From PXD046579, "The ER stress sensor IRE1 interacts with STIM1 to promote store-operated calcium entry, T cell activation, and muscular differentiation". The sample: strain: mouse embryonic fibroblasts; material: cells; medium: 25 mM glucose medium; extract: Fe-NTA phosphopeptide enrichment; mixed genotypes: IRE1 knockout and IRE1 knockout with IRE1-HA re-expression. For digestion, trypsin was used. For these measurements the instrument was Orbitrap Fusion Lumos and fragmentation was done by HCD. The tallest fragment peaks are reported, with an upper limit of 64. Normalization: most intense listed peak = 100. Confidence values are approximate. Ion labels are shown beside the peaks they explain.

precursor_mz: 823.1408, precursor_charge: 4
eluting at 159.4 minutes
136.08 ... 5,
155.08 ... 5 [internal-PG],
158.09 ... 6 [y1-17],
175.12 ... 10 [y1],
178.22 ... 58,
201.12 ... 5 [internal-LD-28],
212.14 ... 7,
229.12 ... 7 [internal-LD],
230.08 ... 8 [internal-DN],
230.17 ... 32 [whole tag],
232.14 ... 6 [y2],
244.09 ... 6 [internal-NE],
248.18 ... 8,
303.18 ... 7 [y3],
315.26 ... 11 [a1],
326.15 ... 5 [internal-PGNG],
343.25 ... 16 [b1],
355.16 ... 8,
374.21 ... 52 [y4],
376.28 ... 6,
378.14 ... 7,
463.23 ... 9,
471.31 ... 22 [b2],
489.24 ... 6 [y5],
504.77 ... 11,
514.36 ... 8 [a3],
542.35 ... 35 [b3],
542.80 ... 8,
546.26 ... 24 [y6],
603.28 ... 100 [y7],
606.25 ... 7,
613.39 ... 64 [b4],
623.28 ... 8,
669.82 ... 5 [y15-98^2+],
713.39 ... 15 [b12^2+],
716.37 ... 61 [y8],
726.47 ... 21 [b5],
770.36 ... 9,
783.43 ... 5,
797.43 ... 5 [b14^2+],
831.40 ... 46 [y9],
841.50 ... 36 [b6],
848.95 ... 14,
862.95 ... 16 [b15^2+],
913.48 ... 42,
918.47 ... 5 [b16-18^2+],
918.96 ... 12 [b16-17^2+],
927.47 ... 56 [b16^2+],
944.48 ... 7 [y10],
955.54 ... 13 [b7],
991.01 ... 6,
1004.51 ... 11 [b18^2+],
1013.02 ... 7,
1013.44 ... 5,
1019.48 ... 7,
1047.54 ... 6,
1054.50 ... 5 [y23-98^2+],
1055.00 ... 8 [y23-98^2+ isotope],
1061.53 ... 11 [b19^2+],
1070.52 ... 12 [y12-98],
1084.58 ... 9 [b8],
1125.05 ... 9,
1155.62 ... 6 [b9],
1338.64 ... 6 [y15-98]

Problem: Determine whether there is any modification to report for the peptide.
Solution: Yes: a TMT 6/10/11-plex tag on the N-terminus and phosphorylation on S21.

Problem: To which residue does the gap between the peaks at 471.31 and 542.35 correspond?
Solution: Gap: 71.04 | Match: alanine (A) | Residue mass: 71.04

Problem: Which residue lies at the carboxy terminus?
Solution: Arginine, symbol R.

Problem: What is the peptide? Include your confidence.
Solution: (+229.16)-LQAALDNEAGGRPAMEPGNGS(+79.97)LDLGGDAAGR (prob. 0.99)

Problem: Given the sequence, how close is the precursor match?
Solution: The calculated m/z comes out at 823.1422, for an error of -1.7 ppm.

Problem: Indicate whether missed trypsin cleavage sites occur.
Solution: No, none.